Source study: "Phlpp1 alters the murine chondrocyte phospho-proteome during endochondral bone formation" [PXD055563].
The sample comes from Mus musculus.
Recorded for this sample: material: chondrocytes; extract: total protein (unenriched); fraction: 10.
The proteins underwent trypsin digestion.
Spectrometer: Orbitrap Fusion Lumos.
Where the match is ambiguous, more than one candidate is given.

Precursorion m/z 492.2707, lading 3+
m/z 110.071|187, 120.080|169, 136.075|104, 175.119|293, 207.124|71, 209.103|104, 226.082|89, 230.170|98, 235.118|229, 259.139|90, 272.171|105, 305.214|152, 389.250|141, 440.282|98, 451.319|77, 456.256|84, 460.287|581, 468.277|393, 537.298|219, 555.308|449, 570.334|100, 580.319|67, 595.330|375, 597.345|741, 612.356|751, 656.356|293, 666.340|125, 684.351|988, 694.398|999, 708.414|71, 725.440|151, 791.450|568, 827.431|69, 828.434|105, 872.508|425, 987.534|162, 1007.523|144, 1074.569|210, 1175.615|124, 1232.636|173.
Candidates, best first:
#1 [TMTpro]-YSEPPHALTR (0.99)
Monoisotopic mass: 1473.7901 Da; Precursor mass error: +0.1 ppm; Bonds covered: 8 of 9; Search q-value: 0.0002
Annotation: y(1) (175.12), y(3) (389.25), y(4) (460.29), y(5) (597.35), y(6) (694.40), y(7) (791.45), y(9) (1007.52), b(1) (468.28), b(2) (555.31), b(3) (684.35), y(2)-NH3 (259.14), y(5)-NH3 (580.32), b(2)-H2O (537.30), b(3)-H2O (666.34), a(1) (440.28), a(3) (656.36), internal PH-CO (207.12), internal HA (209.10), internal PH (235.12), Imm-H (110.07), Imm-Y (136.08), intact tag (305.21)